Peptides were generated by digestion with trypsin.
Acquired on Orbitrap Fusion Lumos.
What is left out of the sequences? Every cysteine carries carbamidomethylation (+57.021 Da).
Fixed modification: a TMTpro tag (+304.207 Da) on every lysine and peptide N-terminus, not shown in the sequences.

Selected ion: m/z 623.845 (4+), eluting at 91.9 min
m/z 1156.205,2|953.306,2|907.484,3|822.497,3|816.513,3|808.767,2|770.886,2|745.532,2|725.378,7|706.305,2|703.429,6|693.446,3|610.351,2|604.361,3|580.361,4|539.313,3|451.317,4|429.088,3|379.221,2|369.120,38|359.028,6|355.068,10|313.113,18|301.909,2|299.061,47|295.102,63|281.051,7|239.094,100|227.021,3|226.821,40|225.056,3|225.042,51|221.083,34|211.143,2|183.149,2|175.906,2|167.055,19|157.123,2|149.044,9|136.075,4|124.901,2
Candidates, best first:
- YAADLSYLPLMQELEK (prob. 0.90)
Modified residues: only the fixed ones
Molecular formula: C102[13C]14H184N20[15N]4O33S
Calculated mass: 2491.3529 Da
Share of listed intensity explained: 6%
Backbone bonds with an ion: 6 of 15
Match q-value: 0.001
Neutral mass: 2491.351 Da
Order not fixed by the main ion series: Y1-A2, L5-E13
Fragment ions:
451.32,y1
580.36,y2
693.45,y3
539.31,b2
610.35,b3
725.38,b4
907.48,b6-H2O
136.08,immonium Y